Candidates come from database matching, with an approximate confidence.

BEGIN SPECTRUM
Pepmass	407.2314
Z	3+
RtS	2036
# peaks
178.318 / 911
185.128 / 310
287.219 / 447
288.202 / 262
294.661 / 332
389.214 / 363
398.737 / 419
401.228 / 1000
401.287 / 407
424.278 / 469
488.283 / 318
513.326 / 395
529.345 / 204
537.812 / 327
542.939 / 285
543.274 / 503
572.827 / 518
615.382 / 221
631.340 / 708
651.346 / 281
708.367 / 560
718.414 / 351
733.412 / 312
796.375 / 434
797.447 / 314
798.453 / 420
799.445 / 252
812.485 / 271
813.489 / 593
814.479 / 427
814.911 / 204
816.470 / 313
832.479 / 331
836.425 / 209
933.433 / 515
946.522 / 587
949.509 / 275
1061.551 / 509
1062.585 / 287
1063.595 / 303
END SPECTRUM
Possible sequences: {"EKNVYGQILR": "firm"}
Mods: none | Formula: C54H90N16O16 | Calculated mass: 1218.6721 Da | Error: +0.2 ppm | Bond coverage: 9 of 9 | Precursor neutral mass: 1218.672 Da | Order not fixed by the main ion series: none
Peak annotations: 401.228 (precursor-H2O+++), 946.522 (z(8)), 708.367 (c(6)), 401.287 (y(3)), 513.326 (z(4)), 389.214 (c(3)), 832.479 (z(7)), 537.812 (z(9)++), 488.283 (c(4)), 733.412 (z(6)), 1063.595 (c(9) M+1), 1062.585 (c(9)), 651.346 (c(5)), 949.509 (c(8)), 288.202 (y(2)), 836.425 (c(7)), 529.345 (y(4))

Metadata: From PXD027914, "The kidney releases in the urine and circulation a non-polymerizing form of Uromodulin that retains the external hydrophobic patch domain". Sample details: organism: Homo sapiens; method: Orbitrap Fusion Lumos, trypsin digest, EThcD. Digestion was done with trypsin. Which fragmentation method? EThcD.